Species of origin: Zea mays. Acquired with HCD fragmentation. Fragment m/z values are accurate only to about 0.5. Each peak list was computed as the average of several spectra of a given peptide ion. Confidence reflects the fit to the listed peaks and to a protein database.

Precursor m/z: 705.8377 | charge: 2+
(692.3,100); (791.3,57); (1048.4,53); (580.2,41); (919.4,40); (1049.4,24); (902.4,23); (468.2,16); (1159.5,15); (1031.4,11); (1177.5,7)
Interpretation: AYQEQVISNC(+57.02)AK (90%)
Modified residues: carbamidomethylation on C10; Chemical formula: C59H95N17O21S; Calculated mass: 1409.6609 Da; Explained intensity: 83%; Bond coverage: 4 of 11; Stretches of unproven order: A1-Q3, I7-K12
Peak identities: y6 at 692.3, y7 at 791.3, y9 at 1048.4, y8 at 919.4, y9 isotope at 1049.4, b8-NH3 or y8-NH3 at 902.4, y10-NH3 at 1159.5, y9-NH3 at 1031.4